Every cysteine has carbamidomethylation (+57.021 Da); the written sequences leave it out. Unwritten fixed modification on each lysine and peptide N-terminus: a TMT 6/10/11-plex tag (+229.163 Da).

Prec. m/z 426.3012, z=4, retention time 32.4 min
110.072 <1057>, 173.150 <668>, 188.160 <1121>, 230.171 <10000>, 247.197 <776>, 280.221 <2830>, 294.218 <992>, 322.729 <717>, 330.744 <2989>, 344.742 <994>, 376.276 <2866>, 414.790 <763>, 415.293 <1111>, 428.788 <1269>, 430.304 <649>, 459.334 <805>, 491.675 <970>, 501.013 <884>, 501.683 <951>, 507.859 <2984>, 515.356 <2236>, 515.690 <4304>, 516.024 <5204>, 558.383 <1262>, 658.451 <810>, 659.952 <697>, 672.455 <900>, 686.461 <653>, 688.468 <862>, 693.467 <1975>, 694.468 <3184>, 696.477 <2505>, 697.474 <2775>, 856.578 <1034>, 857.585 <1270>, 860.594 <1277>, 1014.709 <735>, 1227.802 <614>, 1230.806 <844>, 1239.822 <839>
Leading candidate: KTPALKK
Assignment confidence: 99%
PTMs: only the fixed ones; Calculated mass: 1701.1688 Da; Share of listed intensity explained: 32%; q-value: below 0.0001; Precursor neutral mass: 1701.176 Da; Residues the ladder does not order: L5-K6
Marked peaks:
ion	m/z
y1 +K	376.276
y4++ +ALK	459.334
y5 +P	1014.709
y5++	507.859
y6++ +T	558.383
b1++ +K	294.218
b2++ +T	344.742
b4++ +PA	428.788
whole tag	230.171

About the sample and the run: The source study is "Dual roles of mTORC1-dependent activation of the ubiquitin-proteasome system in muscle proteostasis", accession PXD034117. Sample origin: Mus musculus. Sample conditions: material: skeletal muscle. Enzymatic digestion was performed using trypsin. Data were collected on Q Exactive HF.